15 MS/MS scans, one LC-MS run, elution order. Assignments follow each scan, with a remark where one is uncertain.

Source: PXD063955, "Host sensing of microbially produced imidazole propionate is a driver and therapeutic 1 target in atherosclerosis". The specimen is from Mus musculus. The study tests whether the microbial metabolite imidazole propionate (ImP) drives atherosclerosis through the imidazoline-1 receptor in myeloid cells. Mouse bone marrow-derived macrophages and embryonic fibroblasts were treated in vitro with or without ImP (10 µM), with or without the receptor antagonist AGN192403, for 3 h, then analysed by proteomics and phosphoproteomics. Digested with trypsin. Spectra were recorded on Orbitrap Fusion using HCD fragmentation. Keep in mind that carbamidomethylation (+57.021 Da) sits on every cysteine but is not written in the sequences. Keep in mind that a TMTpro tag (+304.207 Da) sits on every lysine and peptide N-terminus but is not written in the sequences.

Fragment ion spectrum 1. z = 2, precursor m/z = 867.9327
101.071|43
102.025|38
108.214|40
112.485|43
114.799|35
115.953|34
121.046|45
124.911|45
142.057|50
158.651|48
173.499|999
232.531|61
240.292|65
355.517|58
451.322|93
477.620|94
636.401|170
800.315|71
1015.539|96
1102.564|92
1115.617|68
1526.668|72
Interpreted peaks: no assignments
Possible sequences: no peptide assigned

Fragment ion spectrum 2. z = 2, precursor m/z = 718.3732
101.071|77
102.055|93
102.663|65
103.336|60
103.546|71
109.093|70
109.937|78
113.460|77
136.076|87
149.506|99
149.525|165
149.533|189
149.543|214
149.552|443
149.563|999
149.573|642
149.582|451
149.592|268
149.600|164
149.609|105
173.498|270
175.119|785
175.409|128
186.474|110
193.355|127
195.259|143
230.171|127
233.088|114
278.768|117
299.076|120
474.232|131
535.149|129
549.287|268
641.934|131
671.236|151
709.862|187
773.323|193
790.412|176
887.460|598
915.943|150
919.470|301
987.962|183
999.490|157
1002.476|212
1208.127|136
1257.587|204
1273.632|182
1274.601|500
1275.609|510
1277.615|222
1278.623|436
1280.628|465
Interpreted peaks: 175.119 y1, 887.460 y7, 1002.476 y8, 549.287 b2, 919.470 b5, 709.862 p-17^2+, 101.071 immonium Q, 102.055 immonium E
Possible sequences:
  EDLQELNDR (confidence 0.75)

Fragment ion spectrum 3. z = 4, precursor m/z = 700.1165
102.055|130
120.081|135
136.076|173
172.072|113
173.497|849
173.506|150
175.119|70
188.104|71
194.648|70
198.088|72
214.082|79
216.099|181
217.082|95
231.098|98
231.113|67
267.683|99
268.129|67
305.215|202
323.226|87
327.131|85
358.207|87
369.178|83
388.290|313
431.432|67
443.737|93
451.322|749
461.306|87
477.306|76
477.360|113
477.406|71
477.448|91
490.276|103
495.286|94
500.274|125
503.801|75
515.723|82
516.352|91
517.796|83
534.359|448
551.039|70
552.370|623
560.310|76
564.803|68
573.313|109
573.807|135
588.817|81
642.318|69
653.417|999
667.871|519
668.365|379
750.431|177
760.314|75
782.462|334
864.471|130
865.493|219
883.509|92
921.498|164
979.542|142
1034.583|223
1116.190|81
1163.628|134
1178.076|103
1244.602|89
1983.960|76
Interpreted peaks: no assignments
Possible sequences: no reliable match

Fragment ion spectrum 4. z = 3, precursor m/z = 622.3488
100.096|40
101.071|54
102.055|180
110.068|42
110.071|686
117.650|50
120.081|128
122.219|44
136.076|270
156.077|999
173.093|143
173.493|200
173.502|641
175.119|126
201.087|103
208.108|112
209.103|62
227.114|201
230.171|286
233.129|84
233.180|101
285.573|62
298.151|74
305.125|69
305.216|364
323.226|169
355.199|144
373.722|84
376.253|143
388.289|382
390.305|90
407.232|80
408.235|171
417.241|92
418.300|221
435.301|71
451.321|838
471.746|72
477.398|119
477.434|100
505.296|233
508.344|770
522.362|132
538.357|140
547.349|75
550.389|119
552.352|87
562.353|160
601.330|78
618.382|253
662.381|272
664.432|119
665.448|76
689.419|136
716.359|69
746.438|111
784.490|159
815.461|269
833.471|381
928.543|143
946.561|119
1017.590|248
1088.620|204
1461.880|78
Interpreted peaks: no assignments
Possible sequences: not identified

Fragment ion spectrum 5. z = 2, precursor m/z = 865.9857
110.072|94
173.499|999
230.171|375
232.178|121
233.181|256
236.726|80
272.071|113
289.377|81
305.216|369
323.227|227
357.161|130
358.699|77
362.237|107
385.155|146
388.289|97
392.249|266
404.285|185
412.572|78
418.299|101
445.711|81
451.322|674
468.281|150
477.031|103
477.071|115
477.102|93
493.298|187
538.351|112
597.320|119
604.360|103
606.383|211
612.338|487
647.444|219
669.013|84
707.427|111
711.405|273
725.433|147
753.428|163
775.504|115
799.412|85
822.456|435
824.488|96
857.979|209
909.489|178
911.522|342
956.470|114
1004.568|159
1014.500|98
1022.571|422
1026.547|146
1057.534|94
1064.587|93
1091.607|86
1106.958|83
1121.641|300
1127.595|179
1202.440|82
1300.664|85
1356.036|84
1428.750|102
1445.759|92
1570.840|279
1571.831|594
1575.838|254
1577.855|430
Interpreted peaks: 451.322 y1, 538.351 y2, 909.489 y5, 1127.595 y7, 418.299 b1, 604.360 b3, 822.456 b5
Possible sequences:
  LEGFAQENSK (confidence 0.40)
  YEIMDGAPVK (confidence 0.10)

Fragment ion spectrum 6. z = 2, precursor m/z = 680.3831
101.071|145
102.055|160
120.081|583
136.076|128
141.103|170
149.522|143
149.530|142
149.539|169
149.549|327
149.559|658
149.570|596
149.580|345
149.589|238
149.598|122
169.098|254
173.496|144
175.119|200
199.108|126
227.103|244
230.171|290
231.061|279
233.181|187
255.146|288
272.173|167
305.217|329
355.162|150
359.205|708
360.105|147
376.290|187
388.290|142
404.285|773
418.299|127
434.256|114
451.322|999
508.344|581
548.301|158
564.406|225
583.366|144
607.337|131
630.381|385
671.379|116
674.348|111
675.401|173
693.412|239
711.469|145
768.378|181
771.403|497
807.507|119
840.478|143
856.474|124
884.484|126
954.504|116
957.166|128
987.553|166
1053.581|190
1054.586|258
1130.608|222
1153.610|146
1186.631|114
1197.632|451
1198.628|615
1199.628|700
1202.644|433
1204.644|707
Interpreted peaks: 175.119 y1, 272.173 y2, 954.504 y8, 693.412 b4, 840.478 b5, 987.553 b6, 255.146 y2-17, 675.401 b4-18, 671.379 p-18^2+, 120.081 immonium F, 305.217 intact tag
Possible sequences:
  TLSSFFTPR (confidence 0.90)

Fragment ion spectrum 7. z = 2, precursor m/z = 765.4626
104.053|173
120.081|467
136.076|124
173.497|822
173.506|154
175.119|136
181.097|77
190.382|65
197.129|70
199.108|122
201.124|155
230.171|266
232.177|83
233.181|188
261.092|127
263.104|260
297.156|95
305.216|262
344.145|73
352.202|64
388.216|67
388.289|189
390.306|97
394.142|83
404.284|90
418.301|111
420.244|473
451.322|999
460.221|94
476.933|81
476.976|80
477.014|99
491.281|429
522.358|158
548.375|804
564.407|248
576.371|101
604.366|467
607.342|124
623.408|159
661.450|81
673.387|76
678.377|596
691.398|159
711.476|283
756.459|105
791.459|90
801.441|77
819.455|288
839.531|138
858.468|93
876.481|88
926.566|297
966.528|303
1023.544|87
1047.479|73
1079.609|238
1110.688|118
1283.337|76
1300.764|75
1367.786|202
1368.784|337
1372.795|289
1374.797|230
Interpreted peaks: 451.322 y1, 564.407 y2, 711.476 y3, 839.531 y4, 576.371 b3, 691.398 b4, 819.455 b5, 966.528 b6, 1079.609 b7, 673.387 b4-18, 801.441 b5-18, 548.375 a3, 791.459 a5, 756.459 p-18^2+, 120.081 immonium F, 305.216 intact tag
Possible sequences:
  AISDQFLK (confidence 0.60)
  LANSEFLK (confidence 0.10)

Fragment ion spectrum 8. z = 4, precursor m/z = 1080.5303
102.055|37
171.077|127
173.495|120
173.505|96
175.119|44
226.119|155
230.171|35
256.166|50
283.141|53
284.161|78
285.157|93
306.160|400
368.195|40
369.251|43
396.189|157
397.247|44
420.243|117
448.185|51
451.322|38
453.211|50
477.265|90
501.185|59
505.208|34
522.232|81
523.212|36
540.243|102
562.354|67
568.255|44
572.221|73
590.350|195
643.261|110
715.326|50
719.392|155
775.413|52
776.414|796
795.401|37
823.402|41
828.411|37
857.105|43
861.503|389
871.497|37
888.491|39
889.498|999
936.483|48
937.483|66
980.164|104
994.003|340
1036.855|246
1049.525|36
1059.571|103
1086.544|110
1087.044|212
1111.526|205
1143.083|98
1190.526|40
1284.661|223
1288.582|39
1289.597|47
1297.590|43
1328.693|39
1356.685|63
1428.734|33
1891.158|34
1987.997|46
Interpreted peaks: no assignments
Possible sequences: unassigned

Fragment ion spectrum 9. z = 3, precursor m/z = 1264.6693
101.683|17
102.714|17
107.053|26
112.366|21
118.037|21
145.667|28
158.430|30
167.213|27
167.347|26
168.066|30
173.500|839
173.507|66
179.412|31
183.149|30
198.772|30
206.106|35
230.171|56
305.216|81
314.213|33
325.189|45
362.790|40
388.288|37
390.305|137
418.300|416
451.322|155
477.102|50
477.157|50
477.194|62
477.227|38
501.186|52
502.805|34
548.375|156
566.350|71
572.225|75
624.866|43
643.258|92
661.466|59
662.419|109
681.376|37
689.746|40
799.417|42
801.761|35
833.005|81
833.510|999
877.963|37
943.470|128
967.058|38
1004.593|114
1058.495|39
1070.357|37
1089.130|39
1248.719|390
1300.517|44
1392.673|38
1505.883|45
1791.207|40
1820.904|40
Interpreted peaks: no assignments
Possible sequences: unknown

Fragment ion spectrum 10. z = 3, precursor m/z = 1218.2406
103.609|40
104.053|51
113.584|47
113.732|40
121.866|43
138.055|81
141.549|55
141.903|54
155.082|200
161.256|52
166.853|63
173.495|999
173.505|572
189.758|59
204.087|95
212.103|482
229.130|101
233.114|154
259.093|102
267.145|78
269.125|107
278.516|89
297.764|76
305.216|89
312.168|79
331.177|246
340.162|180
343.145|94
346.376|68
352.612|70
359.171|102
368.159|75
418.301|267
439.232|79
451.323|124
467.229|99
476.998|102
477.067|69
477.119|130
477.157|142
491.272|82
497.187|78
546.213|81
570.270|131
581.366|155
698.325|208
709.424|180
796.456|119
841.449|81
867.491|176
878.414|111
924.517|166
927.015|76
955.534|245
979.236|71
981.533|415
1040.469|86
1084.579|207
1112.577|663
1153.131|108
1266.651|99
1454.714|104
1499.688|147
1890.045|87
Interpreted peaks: no assignments
Possible sequences: unidentified
Some peaks fit a peptide that may have been co-isolated: LYQSAGGMPGGMPGGFPGGGAPPSGGASSGPTIEEVD (3+, m/z 1217.58): 233.114 y2, 581.366 b2, 709.424 b3, 796.456 b4, 867.491 b5, 924.517 b6, 981.533 b7, 1112.577 b8, 1266.651 b10, 1454.714 b12, 1499.688 y16

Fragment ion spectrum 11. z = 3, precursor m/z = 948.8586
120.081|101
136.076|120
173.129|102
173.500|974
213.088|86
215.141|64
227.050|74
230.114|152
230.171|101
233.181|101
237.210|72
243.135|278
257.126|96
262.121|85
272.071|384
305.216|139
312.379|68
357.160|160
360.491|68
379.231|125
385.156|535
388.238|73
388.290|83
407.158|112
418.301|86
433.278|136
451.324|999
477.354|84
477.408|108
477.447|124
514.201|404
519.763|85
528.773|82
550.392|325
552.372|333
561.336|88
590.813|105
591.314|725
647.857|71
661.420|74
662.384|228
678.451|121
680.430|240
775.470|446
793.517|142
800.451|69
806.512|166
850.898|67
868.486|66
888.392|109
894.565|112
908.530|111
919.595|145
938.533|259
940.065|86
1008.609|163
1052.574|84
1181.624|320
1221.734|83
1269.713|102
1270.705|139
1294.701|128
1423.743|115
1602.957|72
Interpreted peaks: no assignments
Possible sequences: no reliable match

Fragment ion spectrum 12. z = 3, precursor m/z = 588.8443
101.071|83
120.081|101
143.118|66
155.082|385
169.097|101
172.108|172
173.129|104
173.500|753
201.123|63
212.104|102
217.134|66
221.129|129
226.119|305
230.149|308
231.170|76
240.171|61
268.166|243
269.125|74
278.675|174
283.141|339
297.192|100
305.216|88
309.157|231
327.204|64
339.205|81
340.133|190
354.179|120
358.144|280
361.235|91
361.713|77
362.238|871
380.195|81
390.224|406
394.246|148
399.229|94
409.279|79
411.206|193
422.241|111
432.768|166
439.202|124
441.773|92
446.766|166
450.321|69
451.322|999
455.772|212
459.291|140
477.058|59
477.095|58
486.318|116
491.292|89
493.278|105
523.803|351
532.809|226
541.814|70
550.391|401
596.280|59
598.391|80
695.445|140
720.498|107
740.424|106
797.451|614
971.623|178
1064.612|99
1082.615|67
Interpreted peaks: no assignments
Possible sequences: unassigned

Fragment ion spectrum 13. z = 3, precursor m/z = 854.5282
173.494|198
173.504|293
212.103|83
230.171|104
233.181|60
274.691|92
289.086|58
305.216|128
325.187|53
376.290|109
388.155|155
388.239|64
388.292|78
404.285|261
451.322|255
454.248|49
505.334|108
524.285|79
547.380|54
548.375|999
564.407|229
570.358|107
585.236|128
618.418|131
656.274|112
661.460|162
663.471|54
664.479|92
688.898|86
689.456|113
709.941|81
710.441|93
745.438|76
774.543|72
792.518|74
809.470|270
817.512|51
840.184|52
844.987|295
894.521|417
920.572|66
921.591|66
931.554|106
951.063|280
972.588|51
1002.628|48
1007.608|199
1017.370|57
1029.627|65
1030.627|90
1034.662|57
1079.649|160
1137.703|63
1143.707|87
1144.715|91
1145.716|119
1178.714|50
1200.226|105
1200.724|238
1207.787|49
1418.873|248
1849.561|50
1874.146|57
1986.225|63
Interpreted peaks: no assignments
Possible sequences: not identified

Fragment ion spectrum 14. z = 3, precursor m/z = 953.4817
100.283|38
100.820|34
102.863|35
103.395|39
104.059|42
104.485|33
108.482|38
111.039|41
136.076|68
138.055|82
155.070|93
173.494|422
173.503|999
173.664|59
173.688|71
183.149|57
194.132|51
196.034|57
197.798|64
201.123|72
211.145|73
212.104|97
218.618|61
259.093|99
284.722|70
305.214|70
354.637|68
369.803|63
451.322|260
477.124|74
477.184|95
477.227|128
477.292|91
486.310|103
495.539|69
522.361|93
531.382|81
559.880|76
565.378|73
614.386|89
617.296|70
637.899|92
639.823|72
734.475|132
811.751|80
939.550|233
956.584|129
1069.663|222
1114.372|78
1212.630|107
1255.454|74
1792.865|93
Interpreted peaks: no assignments
Possible sequences: unknown

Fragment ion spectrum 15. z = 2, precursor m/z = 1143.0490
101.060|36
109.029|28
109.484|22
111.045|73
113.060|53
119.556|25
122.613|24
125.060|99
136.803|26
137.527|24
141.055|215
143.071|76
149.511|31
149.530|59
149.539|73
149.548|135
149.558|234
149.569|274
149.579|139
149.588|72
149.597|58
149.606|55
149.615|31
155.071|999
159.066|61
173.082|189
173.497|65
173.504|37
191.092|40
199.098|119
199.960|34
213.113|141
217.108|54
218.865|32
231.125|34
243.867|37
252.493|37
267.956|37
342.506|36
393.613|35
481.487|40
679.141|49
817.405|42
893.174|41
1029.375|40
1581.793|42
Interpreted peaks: no assignments
Possible sequences: no reliable match